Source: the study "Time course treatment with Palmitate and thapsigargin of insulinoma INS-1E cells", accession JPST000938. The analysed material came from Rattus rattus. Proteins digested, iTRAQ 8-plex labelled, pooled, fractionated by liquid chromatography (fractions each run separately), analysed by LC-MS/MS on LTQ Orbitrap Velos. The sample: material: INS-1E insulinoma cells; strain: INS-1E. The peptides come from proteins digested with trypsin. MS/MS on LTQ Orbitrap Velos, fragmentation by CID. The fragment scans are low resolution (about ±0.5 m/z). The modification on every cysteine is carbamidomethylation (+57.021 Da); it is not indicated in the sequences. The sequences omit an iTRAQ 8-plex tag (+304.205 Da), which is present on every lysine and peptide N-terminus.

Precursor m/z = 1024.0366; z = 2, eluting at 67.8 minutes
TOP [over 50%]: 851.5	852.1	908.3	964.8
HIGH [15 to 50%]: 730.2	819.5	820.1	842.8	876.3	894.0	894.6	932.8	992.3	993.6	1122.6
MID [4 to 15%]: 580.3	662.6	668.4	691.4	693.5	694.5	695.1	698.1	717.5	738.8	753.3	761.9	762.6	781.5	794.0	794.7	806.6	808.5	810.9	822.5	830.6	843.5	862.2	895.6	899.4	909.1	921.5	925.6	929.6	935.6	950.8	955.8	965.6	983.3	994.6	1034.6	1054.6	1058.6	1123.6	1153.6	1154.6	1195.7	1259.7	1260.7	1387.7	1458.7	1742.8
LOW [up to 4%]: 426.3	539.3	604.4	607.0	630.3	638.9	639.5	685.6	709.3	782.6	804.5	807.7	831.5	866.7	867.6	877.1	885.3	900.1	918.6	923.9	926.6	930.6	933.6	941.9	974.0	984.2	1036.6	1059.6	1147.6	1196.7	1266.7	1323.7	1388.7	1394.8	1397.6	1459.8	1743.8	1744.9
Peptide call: SM[Oxidation]ELLVEHQAQDILT (confidence 0.99)
Mods: oxidation on M2; Chemical formula: C81[13C]7H147N22[15N]O30S; Calculated monoisotopic mass: 2046.0610 Da; Intensity explained: 46%; Cleavages seen: 13 of 14; Protein match: 26S proteasome non-ATPase regulatory subunit 13 (Psmd13, B0BN93); Protein positions: 362-376; Neutral mass: 2046.059 Da; Residues the ladder does not order: S1-M2
Identified fragments: 539.3 b2; 668.4 b3; 694.5 b9^2; 730.2 b10^2; 753.3 a4; 781.5 b4; 782.6 b4 iso1; 794.0 b11^2; 819.5 y14-H2O^2; 851.5 b12^2; 894.6 b5; 895.6 b5 iso1; 908.3 b13^2; 925.6 y8; 926.6 y8 iso1; 964.8 b14^2; 1036.6 y9-H2O; 1054.6 y9; 1122.6 b7; 1123.6 b7 iso1; 1153.6 y10; 1259.7 b8; 1260.7 b8 iso1; 1266.7 y11; 1387.7 b9; 1388.7 b9 iso1; 1458.7 b10; 1459.8 b10 iso1